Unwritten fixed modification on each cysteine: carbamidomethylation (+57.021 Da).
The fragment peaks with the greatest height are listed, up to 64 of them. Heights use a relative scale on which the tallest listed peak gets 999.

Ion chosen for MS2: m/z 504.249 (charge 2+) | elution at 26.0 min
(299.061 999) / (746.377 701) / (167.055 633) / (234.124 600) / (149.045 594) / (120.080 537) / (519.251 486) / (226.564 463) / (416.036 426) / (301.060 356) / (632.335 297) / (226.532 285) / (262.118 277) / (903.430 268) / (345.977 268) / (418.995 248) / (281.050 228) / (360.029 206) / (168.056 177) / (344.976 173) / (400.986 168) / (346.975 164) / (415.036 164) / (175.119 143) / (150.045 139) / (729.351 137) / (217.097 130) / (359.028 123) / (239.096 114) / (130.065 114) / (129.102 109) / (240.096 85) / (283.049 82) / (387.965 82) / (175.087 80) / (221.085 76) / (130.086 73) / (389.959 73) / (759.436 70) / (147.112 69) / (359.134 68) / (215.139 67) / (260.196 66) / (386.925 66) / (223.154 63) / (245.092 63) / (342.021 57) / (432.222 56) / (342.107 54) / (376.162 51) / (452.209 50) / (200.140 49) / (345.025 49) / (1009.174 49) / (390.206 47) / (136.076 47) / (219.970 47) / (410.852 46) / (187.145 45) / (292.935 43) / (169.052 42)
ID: NFNISQER
Confidence in the match: confident
Formula: C42H66N14O15 | Calculated mass: 1006.4832 Da | Share of listed intensity explained: 30% | Cleavages seen: 5 of 7 | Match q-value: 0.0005 | Observed mass: 1006.483 Da | Order not shown by the fragments: N1-F2, Q6-E7
Peaks accounted for: immonium F at 120.080; y1+ at 175.119; a2+ at 234.124; b2-NH3+ at 245.092; b2+ at 262.118; b3-NH3+ at 359.134; b3+ at 376.162; y3+ at 432.222; y4+ at 519.251; y5+ at 632.335; y6-NH3+ at 729.351; y6+ at 746.377

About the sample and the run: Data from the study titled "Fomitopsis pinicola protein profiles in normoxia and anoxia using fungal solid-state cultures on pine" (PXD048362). Sample source (organism): Fomitopsis pinicola. The proteins had been digested by trypsin. Tandem mass spectra were obtained on Orbitrap Exploris 480.